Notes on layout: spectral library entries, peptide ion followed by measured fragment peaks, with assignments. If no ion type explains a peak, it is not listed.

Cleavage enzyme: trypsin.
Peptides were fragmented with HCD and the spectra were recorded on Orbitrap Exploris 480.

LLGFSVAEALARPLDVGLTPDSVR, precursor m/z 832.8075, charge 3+
120.081 (8) "imm F"; 171.114 (4) "int LG"; 175.119 (6) "y1"
199.182 (37) "a2"; 205.099 (4) "int GF"; 227.176 (23) "b2"
284.199 (17) "b3"; 361.220 (13) "y3"; 573.296 (5) "y5"
712.904 (5) "y13(2+)"; 713.403 (7) "y13(2+)+i"; 748.422 (13) "y14(2+)"
804.961 (16) "y15(2+)"; 840.479 (27) "y16(2+)"; 844.457 (6) "y8"
904.998 (33) "y17(2+)"; 940.520 (76) "y18(2+)"; 943.528 (15) "y9"
990.056 (27) "y19(2+)"; 1033.574 (62) "y20(2+)"; 1107.111 (14) "y21(2+)"
1126.610 (7) "y22-H2O(2+)"; 1135.619 (100) "y22(2+)"; 1192.142 (6) "y23(2+)"
1268.685 (9) "y12"
Conf.: 99%

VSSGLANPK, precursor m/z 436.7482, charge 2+
129.103 (100) "y1-H2O"; 130.087 (19) "y1-NH3"; 147.114 (47) "y1"
159.114 (34) "a2"; 169.099 (16) "b2-H2O"; 187.109 (32) "b2"
244.167 (25) "y2"; 358.212 (18) "y3"; 429.248 (20) "y4"
599.355 (26) "y6"; 686.387 (82) "y7"; 773.420 (72) "y8"
Conf.: 99%